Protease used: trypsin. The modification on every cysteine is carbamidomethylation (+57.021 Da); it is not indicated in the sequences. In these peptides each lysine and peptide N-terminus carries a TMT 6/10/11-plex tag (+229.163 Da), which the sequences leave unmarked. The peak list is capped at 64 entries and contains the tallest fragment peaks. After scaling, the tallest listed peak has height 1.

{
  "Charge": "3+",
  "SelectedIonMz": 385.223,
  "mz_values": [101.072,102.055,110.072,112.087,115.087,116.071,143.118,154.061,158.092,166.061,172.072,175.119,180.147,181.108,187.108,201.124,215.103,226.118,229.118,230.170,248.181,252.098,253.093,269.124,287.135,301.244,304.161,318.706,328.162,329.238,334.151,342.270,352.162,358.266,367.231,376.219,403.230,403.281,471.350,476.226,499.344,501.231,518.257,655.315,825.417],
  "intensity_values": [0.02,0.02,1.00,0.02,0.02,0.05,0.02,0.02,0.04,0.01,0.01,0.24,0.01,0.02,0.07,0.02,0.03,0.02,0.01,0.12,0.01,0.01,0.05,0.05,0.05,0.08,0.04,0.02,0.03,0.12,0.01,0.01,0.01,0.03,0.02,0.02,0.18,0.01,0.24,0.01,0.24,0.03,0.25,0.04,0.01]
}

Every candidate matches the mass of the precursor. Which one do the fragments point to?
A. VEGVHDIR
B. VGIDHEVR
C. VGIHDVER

Candidate C, VGIHDVER. Per candidate, the matched b and y ions number 5 for A, 8 for B and 11 for C.

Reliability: firm, 99%
Marked peaks: 175.119 = y1 | 304.161 = y2 | 403.230 = y3 | 518.257 = y4 | 655.315 = y5 | 328.162 = y5++ | 825.417 = y7 | 329.238 = b1 | 499.344 = b3 | 318.706 = b4++ | 376.219 = b5++ | 158.092 = y1-NH3 | 287.135 = y2-NH3 | 501.231 = y4-NH3 | 301.244 = a1 | 358.266 = a2 | 471.350 = a3 | 187.108 = internal-DV-CO | 201.124 = internal-VE-CO | 215.103 = internal-DV | 229.118 = internal-VE | 253.093 = internal-HD | 352.162 = internal-HDV | 102.055 = E immonium | 110.072 = H immonium | 112.087 = R-NH3 immonium | 230.170 = whole tag